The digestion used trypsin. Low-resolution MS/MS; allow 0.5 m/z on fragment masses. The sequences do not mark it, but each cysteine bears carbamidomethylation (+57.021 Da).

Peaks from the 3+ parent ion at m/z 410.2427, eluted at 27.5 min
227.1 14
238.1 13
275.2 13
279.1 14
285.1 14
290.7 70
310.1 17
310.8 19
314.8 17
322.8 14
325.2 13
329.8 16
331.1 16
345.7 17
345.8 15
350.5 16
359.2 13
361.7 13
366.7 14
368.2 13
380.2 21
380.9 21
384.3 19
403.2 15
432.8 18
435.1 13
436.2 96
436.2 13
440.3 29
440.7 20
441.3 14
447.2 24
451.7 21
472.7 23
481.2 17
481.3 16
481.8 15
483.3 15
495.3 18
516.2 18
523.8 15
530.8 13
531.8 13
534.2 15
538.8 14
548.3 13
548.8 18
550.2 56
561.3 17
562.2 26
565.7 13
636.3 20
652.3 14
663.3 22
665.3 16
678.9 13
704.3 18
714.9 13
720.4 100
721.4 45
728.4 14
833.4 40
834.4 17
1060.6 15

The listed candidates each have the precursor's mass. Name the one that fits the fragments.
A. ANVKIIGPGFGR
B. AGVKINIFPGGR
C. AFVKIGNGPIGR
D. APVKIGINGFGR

D

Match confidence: 99%
What each peak is: 720.4 y7+ | 436.2 y4+ | 550.2 y5+ | 721.4 y7+ isotope | 833.4 y8+ | 663.3 y6+ | 834.4 y8+ isotope | 481.2 y9++ | 1060.6 y10+ | 530.8 y10++ | 548.3 b6-H2O+